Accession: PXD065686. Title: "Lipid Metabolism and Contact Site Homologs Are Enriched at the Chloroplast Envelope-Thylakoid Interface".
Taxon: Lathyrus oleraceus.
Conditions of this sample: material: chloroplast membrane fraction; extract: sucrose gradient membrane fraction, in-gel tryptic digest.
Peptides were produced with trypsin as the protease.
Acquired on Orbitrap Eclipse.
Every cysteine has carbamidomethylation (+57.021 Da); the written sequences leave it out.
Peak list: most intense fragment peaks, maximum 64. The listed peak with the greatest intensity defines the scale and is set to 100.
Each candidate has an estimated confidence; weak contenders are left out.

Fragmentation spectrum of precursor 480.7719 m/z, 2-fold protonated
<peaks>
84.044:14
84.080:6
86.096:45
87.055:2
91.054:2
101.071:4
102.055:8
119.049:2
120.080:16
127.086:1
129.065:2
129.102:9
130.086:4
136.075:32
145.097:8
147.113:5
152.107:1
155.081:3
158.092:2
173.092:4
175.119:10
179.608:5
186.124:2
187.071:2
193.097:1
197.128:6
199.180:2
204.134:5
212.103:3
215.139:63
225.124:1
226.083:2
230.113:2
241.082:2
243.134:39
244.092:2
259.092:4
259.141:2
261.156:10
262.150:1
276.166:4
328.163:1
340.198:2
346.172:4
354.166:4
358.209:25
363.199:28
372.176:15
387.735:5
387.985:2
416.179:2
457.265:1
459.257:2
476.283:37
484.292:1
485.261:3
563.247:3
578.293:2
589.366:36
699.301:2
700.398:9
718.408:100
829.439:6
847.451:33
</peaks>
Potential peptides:
  LEELLSTR, probability 0.99
PTMs: none
Formula: C41H73N11O15
Matched intensity: 71%
Bond coverage: 7 of 7
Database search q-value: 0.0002
Interpreted peaks:
mz,ion
718.408,y6
215.139,a2
86.096,Imm-L/I
243.134,b2
476.283,y4
589.366,y5
847.451,y7
363.199,y3
372.176,b3
84.044,Imm-E-18
175.119,y1
700.398,y6-18
102.055,Imm-E
829.439,y7-18
346.172,y3-17
259.092,int(EE)
276.166,y2
354.166,b3-18
485.261,b4
459.257,y4-17
259.141,y2-17
158.092,y1-17
241.082,int(EE-18)
457.265,a4
225.124,b2-18